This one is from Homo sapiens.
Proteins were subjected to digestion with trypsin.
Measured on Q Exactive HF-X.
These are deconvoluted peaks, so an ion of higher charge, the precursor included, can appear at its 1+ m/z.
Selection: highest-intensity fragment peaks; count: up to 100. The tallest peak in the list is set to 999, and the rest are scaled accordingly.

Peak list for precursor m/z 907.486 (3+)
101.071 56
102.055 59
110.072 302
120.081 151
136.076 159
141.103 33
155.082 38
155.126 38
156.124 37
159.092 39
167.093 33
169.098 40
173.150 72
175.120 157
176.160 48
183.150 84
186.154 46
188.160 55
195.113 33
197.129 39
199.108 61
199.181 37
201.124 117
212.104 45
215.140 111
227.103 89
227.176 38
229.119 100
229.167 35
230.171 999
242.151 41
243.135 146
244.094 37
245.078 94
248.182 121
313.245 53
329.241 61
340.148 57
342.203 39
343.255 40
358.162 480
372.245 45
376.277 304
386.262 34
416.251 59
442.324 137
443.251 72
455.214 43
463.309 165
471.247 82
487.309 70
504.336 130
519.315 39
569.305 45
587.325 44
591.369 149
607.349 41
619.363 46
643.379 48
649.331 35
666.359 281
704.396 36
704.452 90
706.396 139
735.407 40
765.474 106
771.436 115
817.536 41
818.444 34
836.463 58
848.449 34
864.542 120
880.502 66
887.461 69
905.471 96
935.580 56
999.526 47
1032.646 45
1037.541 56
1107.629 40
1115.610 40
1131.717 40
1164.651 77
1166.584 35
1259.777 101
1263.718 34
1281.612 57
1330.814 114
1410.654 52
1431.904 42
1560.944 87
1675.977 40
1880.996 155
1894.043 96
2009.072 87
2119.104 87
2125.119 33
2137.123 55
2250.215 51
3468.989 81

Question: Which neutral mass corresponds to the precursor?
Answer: 2719.436 Da, which is the difference m/z − 1.00728 multiplied by 3.

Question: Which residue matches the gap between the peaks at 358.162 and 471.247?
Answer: Between the peaks lies a gap of 113.085, matching leucine or isoleucine (L/I), for which the residue mass is 113.084.

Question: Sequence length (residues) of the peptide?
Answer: A total of 19 residues.

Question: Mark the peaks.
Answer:
m/z 376.277: y1
m/z 463.309: y2
m/z 591.369: y3
m/z 704.452: y4
m/z 817.536: y5
m/z 1431.904: y8
m/z 1560.944: y9
m/z 1675.977: y10
m/z 1894.043: y12
m/z 2009.072: y13
m/z 2137.123: y14
m/z 2250.215: y15
m/z 243.135: b2
m/z 358.162: b3
m/z 471.247: b4
m/z 2119.104: y14-18
m/z 340.148: b3-18
m/z 215.140: a2
m/z 443.251: a4
m/z 342.203: internal DLL
m/z 101.071: imm Q
m/z 102.055: imm E
m/z 230.171: cleaved tag

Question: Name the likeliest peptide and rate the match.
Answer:
1) LEDLLQDSMDEK[+229.1629]EQLIQSK[+229.1629]	0.99

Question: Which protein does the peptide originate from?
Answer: Microtubule-actin cross-linking factor 1, isoforms 1/2/3/4/5 (MACF1, Q9UPN3), residues 824 to 842.